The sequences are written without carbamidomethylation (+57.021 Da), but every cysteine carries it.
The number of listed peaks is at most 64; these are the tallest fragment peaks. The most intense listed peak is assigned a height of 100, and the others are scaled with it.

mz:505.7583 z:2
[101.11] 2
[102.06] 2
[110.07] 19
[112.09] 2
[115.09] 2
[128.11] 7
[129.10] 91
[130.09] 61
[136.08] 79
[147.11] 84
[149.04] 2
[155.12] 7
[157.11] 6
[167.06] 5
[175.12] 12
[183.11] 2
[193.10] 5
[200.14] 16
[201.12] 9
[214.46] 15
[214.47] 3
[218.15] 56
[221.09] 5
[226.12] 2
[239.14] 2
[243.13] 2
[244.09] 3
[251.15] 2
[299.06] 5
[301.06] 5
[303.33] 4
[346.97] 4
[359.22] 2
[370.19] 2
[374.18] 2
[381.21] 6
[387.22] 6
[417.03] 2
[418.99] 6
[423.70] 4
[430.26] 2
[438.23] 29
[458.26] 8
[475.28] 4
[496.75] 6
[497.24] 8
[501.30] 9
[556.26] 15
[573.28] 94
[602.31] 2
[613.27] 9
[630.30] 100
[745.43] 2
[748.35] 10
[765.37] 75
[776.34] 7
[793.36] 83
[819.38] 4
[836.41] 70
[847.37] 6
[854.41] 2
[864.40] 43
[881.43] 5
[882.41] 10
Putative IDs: {"RMVADGYAK": "99%"}
Modifications: none
Mass error: +0.5 ppm
Matched intensity: 86%
Bonds covered: 7 of 8
Neutral mass: 1009.502 Da
Order taken from the database: M2-V3
Fragment assignments: y1 (147.11), y2 (218.15), y3 (381.21), y4 (438.23), y8 (854.41), b3 (387.22), b4 (458.26), b5 (573.28), b6 (630.30), b7 (793.36), b8 (864.40), y1-H2O (129.10), y1-NH3 (130.09), y2-H2O (200.14), y2-NH3 (201.12), b3-NH3 (370.19), b5-NH3 (556.26), b6-NH3 (613.27), b7-NH3 (776.34), b8-NH3 (847.37), b8-H2O++ (423.70), a3 (359.22), a4 (430.26), a6 (602.31), a7 (765.37), a8 (836.41), p-H2O++ (496.75), p-NH3++ (497.24), int GY-CO (193.10), int GY (221.09), int ADG (244.09), immonium K (101.11), immonium R-NH3 (112.09), immonium Y (136.08)

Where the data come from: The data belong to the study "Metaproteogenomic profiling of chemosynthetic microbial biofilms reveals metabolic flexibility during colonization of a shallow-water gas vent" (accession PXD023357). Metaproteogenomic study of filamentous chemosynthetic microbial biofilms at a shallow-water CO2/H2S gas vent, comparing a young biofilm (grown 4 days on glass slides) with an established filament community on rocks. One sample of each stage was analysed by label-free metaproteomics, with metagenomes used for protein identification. Conditions of this sample: organism: microbial mat metagenome (Epsilon- and Gammaproteobacteria); material: filamentous microbial biofilm; setting: shallow-water marine gas vent, about 3 m depth; extract: total protein, Laemmli buffer and urea, in-gel trypsin digest; method: label-free nanoLC-MS/MS, C18, Q Exactive HF, data-dependent acquisition. Enzymatic digestion was performed using trypsin.